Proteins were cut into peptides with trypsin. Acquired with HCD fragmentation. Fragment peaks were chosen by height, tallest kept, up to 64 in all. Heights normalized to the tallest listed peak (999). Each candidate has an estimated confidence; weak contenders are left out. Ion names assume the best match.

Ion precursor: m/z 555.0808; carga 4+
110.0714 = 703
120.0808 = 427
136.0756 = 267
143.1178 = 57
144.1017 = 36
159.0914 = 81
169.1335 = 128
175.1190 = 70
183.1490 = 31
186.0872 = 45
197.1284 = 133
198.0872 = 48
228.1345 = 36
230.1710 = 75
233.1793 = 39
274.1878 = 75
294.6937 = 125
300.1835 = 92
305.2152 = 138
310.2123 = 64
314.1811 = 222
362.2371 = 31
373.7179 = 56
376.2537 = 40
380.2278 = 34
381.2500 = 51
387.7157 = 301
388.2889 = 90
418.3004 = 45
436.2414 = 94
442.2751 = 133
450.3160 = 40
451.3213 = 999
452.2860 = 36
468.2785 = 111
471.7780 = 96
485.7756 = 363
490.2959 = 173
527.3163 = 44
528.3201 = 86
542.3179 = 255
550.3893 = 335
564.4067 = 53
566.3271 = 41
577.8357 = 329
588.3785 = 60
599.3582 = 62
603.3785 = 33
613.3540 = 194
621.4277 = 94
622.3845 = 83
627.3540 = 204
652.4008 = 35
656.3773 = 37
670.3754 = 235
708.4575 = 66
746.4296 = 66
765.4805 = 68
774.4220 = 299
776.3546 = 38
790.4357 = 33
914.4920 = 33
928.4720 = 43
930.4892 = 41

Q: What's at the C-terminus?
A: Lysine, i.e. K.

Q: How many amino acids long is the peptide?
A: Length: 16 residues.

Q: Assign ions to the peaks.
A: 451.3213 -> y1 +K[+304.2071], 550.3893 -> y2 +V, 621.4277 -> y3 +A, 708.4575 -> y4 +S, 765.4805 -> y5 +G, 362.2371 -> b1 +[+304.2071]-G, 490.2959 -> b2 +Q, 627.3540 -> b3 +H, 314.1811 -> b3++, 774.4220 -> b4 +F, 387.7157 -> b4++, 436.2414 -> b5++ +P, 485.7756 -> b6++ +V, 542.3179 -> b7++ +I, 577.8357 -> b8++ +A, 613.3540 -> b9++ +A, 670.3754 -> b10++ +N, 746.4296 -> b12-H2O++, 790.4357 -> b13-NH3++, 599.3582 -> a3, 169.1335 -> PV-CO internal, 186.0872 -> AN internal, 197.1284 -> PV internal, 228.1345 -> NL internal, 310.2123 -> PVI internal, 381.2500 -> PVIA internal, 452.2860 -> PVIAA internal, 566.3271 -> PVIAAN internal, 110.0714 -> H immonium, 120.0808 -> F immonium, 305.2152 -> whole tag

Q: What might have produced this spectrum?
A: [+304.2071]-GQHFPVIAANLGSAVK[+304.2071]
Estimated probability: 99%
Alternatives: none in contention

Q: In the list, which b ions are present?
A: b1, b2, b3, b4, b5, b6, b7, b8, b9 and b10.

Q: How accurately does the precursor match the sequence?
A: The error is +0.6 ppm relative to the theoretical m/z of 555.0804.

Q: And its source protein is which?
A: Trinucleotide repeat-containing gene 6A protein (TNRC6A, Q8NDV7), residues 152 to 167.

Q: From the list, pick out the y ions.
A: y1, y2, y3, y4 and y5.